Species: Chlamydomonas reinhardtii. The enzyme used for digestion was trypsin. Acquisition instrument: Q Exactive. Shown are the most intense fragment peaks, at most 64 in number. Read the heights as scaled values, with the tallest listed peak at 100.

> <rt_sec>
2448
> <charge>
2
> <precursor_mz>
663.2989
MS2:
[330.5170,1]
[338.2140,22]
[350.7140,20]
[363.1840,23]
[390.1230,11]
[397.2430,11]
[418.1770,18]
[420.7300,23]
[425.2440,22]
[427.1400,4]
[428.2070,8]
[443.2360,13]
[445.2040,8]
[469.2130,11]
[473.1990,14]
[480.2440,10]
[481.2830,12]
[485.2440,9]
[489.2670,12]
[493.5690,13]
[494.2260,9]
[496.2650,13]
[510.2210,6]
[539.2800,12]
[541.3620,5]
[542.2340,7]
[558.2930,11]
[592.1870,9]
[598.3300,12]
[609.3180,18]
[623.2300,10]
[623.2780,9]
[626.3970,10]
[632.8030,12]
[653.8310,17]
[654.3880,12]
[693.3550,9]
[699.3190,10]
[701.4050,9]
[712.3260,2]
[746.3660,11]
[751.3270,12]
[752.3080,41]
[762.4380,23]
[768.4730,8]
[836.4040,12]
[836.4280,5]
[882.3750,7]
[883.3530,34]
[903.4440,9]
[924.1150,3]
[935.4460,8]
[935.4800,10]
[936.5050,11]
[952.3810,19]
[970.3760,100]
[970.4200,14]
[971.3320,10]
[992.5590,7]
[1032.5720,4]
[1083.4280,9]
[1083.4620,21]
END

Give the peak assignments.
363.18 is y3 +N(deam)TK, 494.23 is y4 +M, 623.28 is y5 +E, 752.31 is y6 +E, 883.35 is y7 +M, 970.38 is y8 +S, 1083.46 is y9 +L, 542.23 is y9 2+, 952.38 is y8-H2O, 425.24 is b4-H2O

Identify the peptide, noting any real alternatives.
ELLSMEEMN(deam)TK
P(correct): 0.95
Next best: nothing close

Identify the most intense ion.
m/z 970.3760, ion y8, the last 8 residues (SMEEMNTK), charge 1+.

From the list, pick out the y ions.
y3, y4, y5, y6, y7, y8 and y9.

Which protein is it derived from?
Uncharacterized protein (CHLRE_02g077200v5, A0A2K3E093), residues 3 to 13.